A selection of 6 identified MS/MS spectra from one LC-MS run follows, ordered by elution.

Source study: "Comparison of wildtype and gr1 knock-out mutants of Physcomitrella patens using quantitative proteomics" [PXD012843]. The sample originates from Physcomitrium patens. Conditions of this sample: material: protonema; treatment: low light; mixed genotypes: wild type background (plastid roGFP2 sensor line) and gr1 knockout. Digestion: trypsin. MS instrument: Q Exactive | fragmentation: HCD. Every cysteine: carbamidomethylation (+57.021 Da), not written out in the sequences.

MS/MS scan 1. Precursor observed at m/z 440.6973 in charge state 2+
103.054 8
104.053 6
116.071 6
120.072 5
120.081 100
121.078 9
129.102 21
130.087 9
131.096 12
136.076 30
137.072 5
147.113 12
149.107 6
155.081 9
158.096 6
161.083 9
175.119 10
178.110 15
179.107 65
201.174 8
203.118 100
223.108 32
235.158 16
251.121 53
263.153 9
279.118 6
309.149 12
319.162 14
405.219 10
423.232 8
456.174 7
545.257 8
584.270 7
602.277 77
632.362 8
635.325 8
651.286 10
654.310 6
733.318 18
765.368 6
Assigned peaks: imm. M = 104.053; imm. F = 120.081; y1-H2O = 129.102; y1-NH3 = 130.087; y1 = 147.113; internal-GP = 155.081; a2 = 251.121; b2 = 279.118; y3 = 319.162; y5 = 545.257; y6-H2O = 584.270; y6 = 602.277; y7 = 733.318
Putative peptide: FMGPEGDK - 98%
Chemical formula: C38H57N9O13S
Theoretical neutral mass: 879.3797 Da
Matched intensity: 44%
Order not shown by the fragments: P4-E5, G6-D7

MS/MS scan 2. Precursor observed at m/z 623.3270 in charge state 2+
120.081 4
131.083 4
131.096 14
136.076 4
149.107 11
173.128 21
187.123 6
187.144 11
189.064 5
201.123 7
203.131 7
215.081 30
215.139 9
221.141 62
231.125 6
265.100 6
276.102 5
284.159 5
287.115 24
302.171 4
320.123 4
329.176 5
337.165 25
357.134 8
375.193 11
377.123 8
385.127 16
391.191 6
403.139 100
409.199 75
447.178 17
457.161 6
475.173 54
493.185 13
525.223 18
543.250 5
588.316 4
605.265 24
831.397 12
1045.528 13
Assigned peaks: a2 = 173.128; b2 = 201.123; b3-H2O = 284.159; b3 = 302.171; y5 = 588.316; y7 = 831.397; y9 = 1045.528
Putative peptide: TVTINEEGVQR - 90%
Chemical formula: C51H88N16O20
Theoretical neutral mass: 1244.6361 Da
Matched intensity: 10%
Order not shown by the fragments: T1-V2, N5-E6, E7-R11

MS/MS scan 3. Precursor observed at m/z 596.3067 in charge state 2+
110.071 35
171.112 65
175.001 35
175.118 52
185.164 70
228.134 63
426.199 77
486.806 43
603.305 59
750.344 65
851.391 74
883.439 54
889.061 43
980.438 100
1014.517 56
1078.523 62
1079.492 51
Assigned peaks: b2 = 171.112; y1 = 175.118; b3 = 228.134; y7++ = 426.199; y5 = 603.305; y6 = 750.344; y7 = 851.391; y10-CH4SO = 1014.517; y10 = 1078.523
Putative peptide: IGGLTM(ox)DELAR - 99%
Chemical formula: C49H86N14O18S
Theoretical neutral mass: 1190.5965 Da
Matched intensity: 57%
Order not shown by the fragments: D7-A10

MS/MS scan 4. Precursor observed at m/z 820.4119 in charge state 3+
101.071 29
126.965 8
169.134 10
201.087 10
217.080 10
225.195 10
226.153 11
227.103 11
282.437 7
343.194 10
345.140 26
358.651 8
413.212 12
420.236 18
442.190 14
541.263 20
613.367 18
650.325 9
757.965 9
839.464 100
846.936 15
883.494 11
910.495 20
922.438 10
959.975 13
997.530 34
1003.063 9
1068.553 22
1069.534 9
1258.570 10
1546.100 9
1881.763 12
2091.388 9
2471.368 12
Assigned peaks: imm. Q = 101.071; internal-AE = 201.087; b2 = 217.080; internal-PE = 227.103; b3 = 345.140; y7++ = 420.236; b4 = 442.190; b5 = 541.263; y5 = 613.367; y7 = 839.464; y16++ = 846.936; y8 = 910.495; y18++ = 959.975; y9 = 997.530; y10 = 1068.553
Putative peptide: TDQPVPEPAAEQQASAPEPELVR - 90%
Chemical formula: C105H167N29O39
Theoretical neutral mass: 2458.1976 Da
Matched intensity: 66%
Order not shown by the fragments: T1-D2, P6-E7, P8-Q13, P17-E18, P19-R23

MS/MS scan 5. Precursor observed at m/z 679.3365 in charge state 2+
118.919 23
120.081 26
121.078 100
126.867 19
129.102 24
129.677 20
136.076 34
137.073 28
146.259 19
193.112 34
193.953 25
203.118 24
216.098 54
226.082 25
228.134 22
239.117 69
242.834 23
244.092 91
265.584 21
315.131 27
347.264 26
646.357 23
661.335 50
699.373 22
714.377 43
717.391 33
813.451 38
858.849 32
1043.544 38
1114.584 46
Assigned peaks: imm. F = 120.081; y1-H2O = 129.102; a2 = 216.098; b2-H2O = 226.082; b2 = 244.092; b3 = 315.131; y6 = 714.377; y7 = 813.451; y9 = 1043.544; y10 = 1114.584
Putative peptide: NEATEVFFATTK - 90%
Chemical formula: C61H92N14O21
Theoretical neutral mass: 1356.6561 Da
Matched intensity: 39%
Order not shown by the fragments: N1-E2, T4-E5, F7-K12

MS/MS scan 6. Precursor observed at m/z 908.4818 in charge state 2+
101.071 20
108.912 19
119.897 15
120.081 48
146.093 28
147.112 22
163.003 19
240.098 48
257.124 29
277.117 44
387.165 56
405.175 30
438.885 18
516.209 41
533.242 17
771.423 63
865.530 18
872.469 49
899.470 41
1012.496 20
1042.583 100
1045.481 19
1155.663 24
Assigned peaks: a1 = 101.071; imm. F = 120.081; y1 = 147.112; b2-NH3 = 240.098; b2 = 257.124; internal-FE = 277.117; b3-NH3 = 387.165; internal-QFE = 405.175; b4-NH3 = 516.209; b4 = 533.242; y7 = 771.423; y8 = 872.469; prec-H2O++ = 899.470; y10 = 1042.583; y11 = 1155.663
Putative peptide: QQFEQIGLTPEEVVAK - 90%
Chemical formula: C81H130N20O27
Theoretical neutral mass: 1814.9414 Da
Matched intensity: 80%
Order not shown by the fragments: F3-E4, G7-L8, P10-A15